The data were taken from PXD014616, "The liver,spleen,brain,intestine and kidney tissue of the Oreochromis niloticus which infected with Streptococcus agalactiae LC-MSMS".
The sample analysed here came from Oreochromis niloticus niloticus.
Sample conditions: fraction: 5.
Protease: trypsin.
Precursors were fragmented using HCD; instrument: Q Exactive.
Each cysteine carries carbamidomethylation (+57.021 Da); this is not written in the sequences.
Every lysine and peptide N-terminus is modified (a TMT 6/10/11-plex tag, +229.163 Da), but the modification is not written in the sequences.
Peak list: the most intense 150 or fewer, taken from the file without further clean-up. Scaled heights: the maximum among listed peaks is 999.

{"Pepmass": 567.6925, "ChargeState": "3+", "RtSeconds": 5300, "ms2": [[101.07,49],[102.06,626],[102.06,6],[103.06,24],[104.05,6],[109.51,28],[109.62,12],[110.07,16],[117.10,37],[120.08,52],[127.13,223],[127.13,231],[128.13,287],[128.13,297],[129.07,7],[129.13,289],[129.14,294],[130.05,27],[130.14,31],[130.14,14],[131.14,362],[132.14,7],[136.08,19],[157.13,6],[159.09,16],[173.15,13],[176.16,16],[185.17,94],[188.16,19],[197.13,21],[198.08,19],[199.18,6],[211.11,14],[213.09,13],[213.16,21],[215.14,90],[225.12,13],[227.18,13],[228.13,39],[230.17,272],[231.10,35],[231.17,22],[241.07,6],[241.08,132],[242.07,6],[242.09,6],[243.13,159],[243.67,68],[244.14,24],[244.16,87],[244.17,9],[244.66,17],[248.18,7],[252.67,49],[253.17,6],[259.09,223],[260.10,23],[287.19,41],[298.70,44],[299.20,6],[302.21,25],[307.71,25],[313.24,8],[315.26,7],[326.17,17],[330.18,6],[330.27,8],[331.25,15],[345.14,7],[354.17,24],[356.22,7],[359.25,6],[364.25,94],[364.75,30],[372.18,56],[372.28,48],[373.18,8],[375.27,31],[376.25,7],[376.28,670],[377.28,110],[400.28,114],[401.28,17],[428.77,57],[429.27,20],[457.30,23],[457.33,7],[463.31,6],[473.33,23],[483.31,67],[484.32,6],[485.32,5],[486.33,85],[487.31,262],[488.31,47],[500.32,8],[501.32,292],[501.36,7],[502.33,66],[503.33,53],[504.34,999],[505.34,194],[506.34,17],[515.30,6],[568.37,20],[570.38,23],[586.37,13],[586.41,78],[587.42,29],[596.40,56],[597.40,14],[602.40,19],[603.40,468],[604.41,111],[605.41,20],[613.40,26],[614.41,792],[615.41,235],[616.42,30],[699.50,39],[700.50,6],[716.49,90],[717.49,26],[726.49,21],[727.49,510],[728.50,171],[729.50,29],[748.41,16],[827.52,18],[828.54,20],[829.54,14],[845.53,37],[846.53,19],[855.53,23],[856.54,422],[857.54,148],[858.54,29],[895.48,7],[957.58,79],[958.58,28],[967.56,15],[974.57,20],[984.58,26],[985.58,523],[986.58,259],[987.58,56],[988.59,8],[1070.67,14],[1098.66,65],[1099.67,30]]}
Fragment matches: {"101.07": "Q immonium", "102.06": "E immonium", "103.06": "E immonium isotope", "127.13": "reporter", "127.13": "reporter", "128.13": "reporter", "128.13": "reporter", "129.13": "reporter", "129.14": "reporter", "130.14": "reporter", "130.14": "reporter", "131.14": "reporter", "132.14": "reporter isotope", "185.17": "internal-LV-CO", "197.13": "internal-IT-H2O", "199.18": "internal-LL-CO", "213.16": "internal-LV", "215.14": "internal-IT", "225.12": "internal-LE-H2O", "227.18": "internal-LL", "228.13": "internal-VQ", "230.17": "cleaved tag", "231.10": "internal-EE-CO", "231.17": "cleaved tag isotope", "241.08": "internal-EE-H2O", "242.09": "internal-EE-H2O isotope", "243.13": "internal-LE", "244.14": "internal-LE isotope", "244.16": "y2-NH3++", "244.66": "y2-NH3++ isotope", "252.67": "y2++", "253.17": "y2++ isotope", "259.09": "internal-EE", "260.10": "internal-EE isotope", "287.19": "b1", "302.21": "y3++", "354.17": "internal-LEE-H2O", "356.22": "internal-LLE", "359.25": "y1-NH3", "372.18": "internal-LEE", "372.28": "a2", "373.18": "internal-LEE isotope", "376.28": "y1", "377.28": "y1 isotope", "400.28": "b2", "401.28": "b2 isotope", "473.33": "a3", "483.31": "b3-H2O", "484.32": "b3-H2O isotope", "486.33": "y2-H2O", "487.31": "y2-NH3", "488.31": "y2-NH3 isotope", "501.32": "b3", "502.33": "b3 isotope", "504.34": "y2", "505.34": "y2 isotope", "506.34": "y2 2nd isotope", "586.37": "y3-NH3", "586.41": "a4", "587.42": "a4 isotope", "596.40": "b4-H2O", "597.40": "b4-H2O isotope", "603.40": "y3", "604.41": "y3 isotope", "605.41": "y3 2nd isotope", "614.41": "b4", "615.41": "b4 isotope", "616.42": "b4 2nd isotope", "699.50": "a5", "700.50": "a5 isotope", "716.49": "y4", "717.49": "y4 isotope", "727.49": "b5", "728.50": "b5 isotope", "729.50": "b5 2nd isotope", "827.52": "y5-H2O", "828.54": "a6", "829.54": "a6 isotope", "845.53": "y5", "846.53": "y5 isotope", "856.54": "b6", "857.54": "b6 isotope", "858.54": "b6 2nd isotope", "957.58": "a7", "958.58": "a7 isotope", "967.56": "b7-H2O", "974.57": "y6", "985.58": "b7", "986.58": "b7 isotope", "987.58": "b7 2nd isotope", "988.59": "b7 3rd isotope", "1070.67": "a8", "1098.66": "b8", "1099.67": "b8 isotope"}
Candidate: GITLLEELVQK
Reliability: 99%
Elemental formula: C72[13C]8H139N15[15N]2O22
Calculated mass: 1700.0490 Da
Error: +3.9 ppm
Share of listed intensity explained: 91%
Bonds covered: 10 of 10
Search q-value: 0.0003
Protein match: Mitochondrial fission 1 protein (FIS1, I3JS69)
Neutral mass: 1700.056 Da